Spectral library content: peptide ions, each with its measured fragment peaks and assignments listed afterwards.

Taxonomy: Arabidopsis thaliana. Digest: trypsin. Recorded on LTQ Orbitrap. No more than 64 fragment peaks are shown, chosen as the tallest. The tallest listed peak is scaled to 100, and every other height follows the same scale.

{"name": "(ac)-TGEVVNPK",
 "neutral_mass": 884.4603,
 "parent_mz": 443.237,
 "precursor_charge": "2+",
 "mzs": [116.070,119.048,120.081,126.054,129.101,136.075,139.049,141.065,142.122,144.065,147.112,159.075,170.044,173.128,175.118,178.085,183.075,187.070,187.143,215.139,223.107,226.154,244.165,251.102,262.139,268.091,272.170,274.188,286.139,313.187,330.129,332.110,341.181,358.208,367.162,387.273,388.273,412.218,425.243,429.197,434.231,457.276,516.312,517.315,518.318,556.344,570.259,571.260,631.340,632.342,633.344,634.348,669.323,670.331,685.388,702.364,703.363,719.374,720.376,721.379,724.401,731.364,742.408,771.377],
 "intensities": [8,6,4,10,10,100,6,10,4,9,7,11,6,4,14,10,13,28,9,4,16,8,60,4,5,4,4,5,9,8,13,4,11,30,4,4,7,30,7,6,8,39,8,12,14,55,8,10,4,16,31,33,4,14,11,5,8,15,41,79,5,6,37,16],
 "ion": ["a1","","","","y1-H2O","","","","","b1","y1","","","","","","b2-H2O","","","","","y2-H2O","y2","","","","","","internal-GEV","internal-VVN","b3","","y3-NH3","y3","","","","","","b4","precursor-H2O^2","y4","","","","y5","","","","","","","","","y6","","","","","","y7-H2O","","y7",""]}
ID confidence: high, 99%